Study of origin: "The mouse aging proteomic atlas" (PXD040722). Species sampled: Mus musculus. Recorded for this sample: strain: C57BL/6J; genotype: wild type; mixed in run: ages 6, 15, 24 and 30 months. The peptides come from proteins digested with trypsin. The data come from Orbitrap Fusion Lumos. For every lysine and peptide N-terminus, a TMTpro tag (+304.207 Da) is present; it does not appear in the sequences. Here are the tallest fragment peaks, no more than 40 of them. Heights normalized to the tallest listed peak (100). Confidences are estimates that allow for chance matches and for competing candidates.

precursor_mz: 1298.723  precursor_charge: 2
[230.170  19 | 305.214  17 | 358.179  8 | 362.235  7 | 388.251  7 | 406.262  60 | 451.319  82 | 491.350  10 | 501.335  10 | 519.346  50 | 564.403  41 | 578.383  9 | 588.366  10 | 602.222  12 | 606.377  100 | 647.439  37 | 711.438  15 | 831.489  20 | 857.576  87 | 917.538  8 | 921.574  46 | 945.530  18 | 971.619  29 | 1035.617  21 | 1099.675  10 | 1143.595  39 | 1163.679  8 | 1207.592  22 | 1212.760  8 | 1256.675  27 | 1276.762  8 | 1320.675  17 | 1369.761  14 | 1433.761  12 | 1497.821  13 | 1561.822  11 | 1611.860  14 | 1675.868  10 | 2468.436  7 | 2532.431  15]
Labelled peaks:
intact tag: 305.214
internal PLM(ox): 358.179
b1+: 406.262
y1+: 451.319
a2+: 491.350
b2-H2O+: 501.335
b2+: 519.346
y2+: 564.403
a3+: 578.383
b3-H2O+: 588.366
internal PQNM(ox)D: 602.222
b3+: 606.377
y3-CH4SO+: 647.439
y3+: 711.438
b5+: 831.489
y5-CH4SO+: 857.576
a6+: 917.538
y5+: 921.574
b6+: 945.530
y6-CH4SO+: 971.619
y6+: 1035.617
y7-CH4SO+: 1099.675
b8-CH4SO+: 1143.595
y7+: 1163.679
b8+: 1207.592
y8-CH4SO+: 1212.760
b9-CH4SO+: 1256.675
y8+: 1276.762
b9+: 1320.675
b10-CH4SO+: 1369.761
b10+: 1433.761
b11-CH4SO+: 1497.821
b11+: 1561.822
b12-CH4SO+: 1611.860
b12+: 1675.868
Likeliest peptide: TISPQNM(ox)DILQNPLM(ox)IK - high
Modifications: oxidation on M7 and oxidation on M15; Elemental formula: C101[13C]14H196N24[15N]4O34S2; Theoretical neutral mass: 2595.4261 Da; Bonds covered: 13 of 16; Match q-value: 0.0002; From protein: Alpha-N-acetylgalactosaminidase (Naga, Q9QWR8); Residues: 288-304; Neutral mass: 2595.431 Da; Order taken from the database: P4-Q5, M7-D8, P13-L14